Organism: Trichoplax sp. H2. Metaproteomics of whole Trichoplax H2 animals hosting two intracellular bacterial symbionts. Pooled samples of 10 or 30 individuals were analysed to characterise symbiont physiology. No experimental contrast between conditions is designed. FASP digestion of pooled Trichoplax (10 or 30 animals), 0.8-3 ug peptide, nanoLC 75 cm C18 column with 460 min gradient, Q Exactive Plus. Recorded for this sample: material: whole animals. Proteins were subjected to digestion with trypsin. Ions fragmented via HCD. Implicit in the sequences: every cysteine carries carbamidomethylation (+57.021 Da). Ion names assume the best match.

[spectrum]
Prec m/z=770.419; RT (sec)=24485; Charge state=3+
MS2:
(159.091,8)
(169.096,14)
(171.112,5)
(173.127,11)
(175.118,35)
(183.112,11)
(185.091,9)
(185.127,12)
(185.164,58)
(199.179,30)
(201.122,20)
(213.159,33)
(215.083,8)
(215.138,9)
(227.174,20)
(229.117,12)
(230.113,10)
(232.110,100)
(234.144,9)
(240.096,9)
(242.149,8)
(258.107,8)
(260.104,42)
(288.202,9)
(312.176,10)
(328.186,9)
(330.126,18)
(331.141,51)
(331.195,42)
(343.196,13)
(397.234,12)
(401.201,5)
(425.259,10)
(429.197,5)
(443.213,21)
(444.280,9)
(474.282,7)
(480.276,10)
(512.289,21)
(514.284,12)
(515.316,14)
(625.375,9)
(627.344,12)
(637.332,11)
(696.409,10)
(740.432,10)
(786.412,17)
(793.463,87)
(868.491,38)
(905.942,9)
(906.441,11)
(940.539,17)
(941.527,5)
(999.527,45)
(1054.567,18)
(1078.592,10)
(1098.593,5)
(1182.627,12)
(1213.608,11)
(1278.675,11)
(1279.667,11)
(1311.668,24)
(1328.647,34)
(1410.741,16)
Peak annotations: 175.118 y1, 312.176 y2, 425.259 y3, 512.289 y4, 625.375 y5, 696.409 y6, 793.463 y7, 397.234 y7^2+, 940.539 y8, 1054.567 y9, 1182.627 y10, 1311.668 y11, 1410.741 y12, 260.104 b2, 331.141 b3, 786.412 b7, 232.110 a2, 169.096 int PA, 171.112 int VA, 173.127 int IS-28, 183.112 int IS-18, 185.127 int AL, 185.164 int LV-28, 199.179 int LL-28, 201.122 int IS, 213.159 int LV, 215.138 int LT, 227.174 int LL, 229.117 int VE, 230.113 int TQ, 240.096 int EQ-18, 242.149 int QL, 258.107 int EQ, 343.196 int LTQ
Sequence: CVALTQLLVEQNFPAISIHR
Estimated probability: 99%
Chemical formula: C103H169N29O29S
Calculated mass: 2308.2362 Da
Bond coverage: 15 of 19